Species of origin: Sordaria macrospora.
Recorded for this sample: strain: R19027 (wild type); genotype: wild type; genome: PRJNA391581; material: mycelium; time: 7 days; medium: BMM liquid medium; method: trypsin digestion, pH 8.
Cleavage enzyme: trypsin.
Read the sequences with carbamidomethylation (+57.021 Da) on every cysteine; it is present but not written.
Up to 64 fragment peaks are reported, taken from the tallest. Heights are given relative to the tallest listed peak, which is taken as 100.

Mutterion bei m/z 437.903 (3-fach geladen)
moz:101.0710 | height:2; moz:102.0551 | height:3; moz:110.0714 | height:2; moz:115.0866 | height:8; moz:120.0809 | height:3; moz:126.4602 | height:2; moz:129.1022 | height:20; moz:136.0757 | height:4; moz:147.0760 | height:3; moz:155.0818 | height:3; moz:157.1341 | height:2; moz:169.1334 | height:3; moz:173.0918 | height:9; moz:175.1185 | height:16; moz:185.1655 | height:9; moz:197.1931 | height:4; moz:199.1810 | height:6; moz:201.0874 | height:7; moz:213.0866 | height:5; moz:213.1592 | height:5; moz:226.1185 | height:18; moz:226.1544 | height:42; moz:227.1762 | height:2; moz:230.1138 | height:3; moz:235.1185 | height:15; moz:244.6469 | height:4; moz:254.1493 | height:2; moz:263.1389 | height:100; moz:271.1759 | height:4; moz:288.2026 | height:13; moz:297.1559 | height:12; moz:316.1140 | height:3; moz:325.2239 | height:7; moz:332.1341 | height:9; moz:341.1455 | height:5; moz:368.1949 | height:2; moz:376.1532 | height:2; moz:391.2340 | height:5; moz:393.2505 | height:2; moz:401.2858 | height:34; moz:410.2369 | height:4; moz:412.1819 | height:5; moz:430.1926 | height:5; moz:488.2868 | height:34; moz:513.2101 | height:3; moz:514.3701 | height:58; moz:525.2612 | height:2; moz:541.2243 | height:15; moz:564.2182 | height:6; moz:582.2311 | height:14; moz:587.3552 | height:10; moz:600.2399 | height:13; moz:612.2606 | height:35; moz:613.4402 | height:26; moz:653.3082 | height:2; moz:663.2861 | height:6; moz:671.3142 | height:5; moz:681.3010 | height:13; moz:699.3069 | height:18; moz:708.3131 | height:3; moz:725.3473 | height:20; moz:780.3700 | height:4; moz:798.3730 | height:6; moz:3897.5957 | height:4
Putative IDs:
1. AEDPQALVPKPF | 99%
Mods: none | Theoretical neutral mass: 1310.6871 Da | Share of listed intensity explained: 40% | Backbone bonds with an ion: 8 of 11 | Source protein: TNT domain-containing protein (SMACR_01206, A0A8S8ZUK3) | Location: 234-245 | Taxon: Sordaria macrospora | Measured neutral mass: 1310.687 Da | Order not shown by the fragments: A1-E2, P4-Q5, P11-F12
Labelled peaks:
263.1389 y_2
612.2606 b_6
488.2868 y_4
725.3473 b_7
541.2243 b_5
297.1559 internal PQA
587.3552 y_5
173.0918 a_2
325.2239 internal VPK
201.0874 b_2
412.1819 internal DPQA
391.2340 y_3
341.1455 internal DPQ
244.6469 y_4++
410.2369 internal PQAL
316.1140 b_3
120.0809 F immonium
708.3131 b_7-NH3
102.0551 E immonium
101.0710 Q immonium